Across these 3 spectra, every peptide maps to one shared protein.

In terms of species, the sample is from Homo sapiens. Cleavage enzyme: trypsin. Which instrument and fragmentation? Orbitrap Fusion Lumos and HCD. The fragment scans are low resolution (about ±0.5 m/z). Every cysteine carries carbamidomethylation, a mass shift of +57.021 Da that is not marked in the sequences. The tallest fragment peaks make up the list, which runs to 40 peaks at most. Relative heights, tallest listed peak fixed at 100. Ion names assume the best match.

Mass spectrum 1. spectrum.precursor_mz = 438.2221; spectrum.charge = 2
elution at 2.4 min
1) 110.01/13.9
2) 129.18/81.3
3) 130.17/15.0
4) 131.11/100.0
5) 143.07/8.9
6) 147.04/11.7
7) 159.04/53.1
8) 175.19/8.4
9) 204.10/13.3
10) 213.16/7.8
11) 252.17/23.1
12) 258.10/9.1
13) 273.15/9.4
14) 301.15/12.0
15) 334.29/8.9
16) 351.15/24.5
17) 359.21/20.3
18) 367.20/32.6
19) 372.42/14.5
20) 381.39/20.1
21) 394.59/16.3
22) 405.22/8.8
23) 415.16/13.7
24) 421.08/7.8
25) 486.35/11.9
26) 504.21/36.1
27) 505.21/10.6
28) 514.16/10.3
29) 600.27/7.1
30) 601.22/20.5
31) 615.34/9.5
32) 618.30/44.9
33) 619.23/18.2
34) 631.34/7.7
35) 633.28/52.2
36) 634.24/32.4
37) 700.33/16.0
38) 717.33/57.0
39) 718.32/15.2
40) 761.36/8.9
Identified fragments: y1 (147.04) | y2 (204.10) | y3 (367.20) | y4 (504.21) | y5 (618.30) | y6 (717.33) | y6²⁺ (359.21) | y7²⁺ (394.59) | b2 (159.04) | b3 (258.10) | y5-H2O (600.27) | y5-NH3 (601.22) | y6-NH3 (700.33) | a2 (131.11) | imm. H (110.01) | y4 13C (505.21) | y5 13C (619.23) | y6 13C (718.32)
Leading candidate: SAVNHYGK [confident]

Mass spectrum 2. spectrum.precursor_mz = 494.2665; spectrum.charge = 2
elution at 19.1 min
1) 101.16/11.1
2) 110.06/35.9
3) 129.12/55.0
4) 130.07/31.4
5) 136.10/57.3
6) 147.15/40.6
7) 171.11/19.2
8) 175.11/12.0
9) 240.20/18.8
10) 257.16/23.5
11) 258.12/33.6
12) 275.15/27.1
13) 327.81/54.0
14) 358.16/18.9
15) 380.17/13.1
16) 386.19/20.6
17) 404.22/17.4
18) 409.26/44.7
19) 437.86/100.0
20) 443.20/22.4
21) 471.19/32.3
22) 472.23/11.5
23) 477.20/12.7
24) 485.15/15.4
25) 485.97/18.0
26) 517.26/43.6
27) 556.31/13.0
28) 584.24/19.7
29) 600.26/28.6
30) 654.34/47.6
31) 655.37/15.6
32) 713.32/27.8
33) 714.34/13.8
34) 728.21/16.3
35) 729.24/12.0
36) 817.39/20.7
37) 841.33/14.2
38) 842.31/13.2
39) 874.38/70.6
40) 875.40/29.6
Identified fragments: y1 (147.15) | y2 (275.15) | y3 (404.22) | y4 (517.26) | y5 (654.34) | y5²⁺ (327.81) | y6 (817.39) | y6²⁺ (409.26) | y7 (874.38) | y7²⁺ (437.86) | b2 (171.11) | b4 (471.19) | b5 (584.24) | b6 (713.32) | b7 (841.33) | y1-H2O (129.12) | y2-H2O (257.16) | y2-NH3 (258.12) | y3-H2O (386.19) | a4 (443.20) | a5 (556.31) | p-H2O²⁺ (485.15) | imm. H (110.06) | imm. Y (136.10) | b4 13C (472.23) | y5 13C (655.37) | b6 13C (714.34) | y7 13C (875.40)
Leading candidate: IGYHLEQK [confident]

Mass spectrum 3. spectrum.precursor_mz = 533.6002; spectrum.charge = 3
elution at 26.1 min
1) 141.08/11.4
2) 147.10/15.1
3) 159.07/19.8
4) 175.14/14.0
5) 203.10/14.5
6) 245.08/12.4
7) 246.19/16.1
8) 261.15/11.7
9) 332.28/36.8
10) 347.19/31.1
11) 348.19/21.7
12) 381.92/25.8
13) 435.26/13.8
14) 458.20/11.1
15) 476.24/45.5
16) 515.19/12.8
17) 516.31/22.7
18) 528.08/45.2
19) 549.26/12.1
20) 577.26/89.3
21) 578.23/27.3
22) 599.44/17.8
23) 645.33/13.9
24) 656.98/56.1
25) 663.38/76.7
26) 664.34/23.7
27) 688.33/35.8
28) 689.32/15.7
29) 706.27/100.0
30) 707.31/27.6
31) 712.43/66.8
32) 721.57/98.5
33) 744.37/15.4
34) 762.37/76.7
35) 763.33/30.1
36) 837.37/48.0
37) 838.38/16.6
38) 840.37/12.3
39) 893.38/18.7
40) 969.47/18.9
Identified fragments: y1 (175.14) | y2 (246.19) | y3 (347.19) | y4 (476.24) | y5 (577.26) | y6 (706.27) | y7 (837.37) | b4 (435.26) | b6 (663.38) | b6²⁺ (332.28) | b7 (762.37) | b7²⁺ (381.92) | b8 (893.38) | y4-H2O (458.20) | y6-H2O (688.33) | b5-H2O (516.31) | b6-H2O (645.33) | b7-H2O (744.37) | y5 13C (578.23) | b6 13C (664.34) | y6 13C (707.31) | b7 13C (763.33) | y7 13C (838.38)
Leading candidate: PLHSVEVMETETAR [confident]

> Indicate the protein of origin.
Titin (TTN, Q8WZ42).